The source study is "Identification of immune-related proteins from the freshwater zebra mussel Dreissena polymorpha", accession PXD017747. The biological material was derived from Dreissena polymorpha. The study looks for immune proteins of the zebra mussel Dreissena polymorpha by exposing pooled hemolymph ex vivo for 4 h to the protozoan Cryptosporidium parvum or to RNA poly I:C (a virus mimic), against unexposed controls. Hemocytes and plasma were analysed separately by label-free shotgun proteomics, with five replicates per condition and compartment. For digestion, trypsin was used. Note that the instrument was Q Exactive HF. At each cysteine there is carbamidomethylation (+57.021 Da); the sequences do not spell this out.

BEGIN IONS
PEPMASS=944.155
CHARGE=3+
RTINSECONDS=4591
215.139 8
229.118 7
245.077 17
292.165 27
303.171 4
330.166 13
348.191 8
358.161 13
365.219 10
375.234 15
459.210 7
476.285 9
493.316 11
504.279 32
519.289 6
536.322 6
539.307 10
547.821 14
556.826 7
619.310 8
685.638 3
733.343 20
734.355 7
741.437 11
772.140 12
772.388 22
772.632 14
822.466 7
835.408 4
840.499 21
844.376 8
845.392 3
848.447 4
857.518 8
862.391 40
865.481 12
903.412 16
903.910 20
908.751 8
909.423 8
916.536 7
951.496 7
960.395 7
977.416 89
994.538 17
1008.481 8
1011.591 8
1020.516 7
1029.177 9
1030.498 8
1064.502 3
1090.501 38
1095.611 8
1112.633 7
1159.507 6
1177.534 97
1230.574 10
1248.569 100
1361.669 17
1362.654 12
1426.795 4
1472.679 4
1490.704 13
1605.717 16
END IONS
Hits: no confident match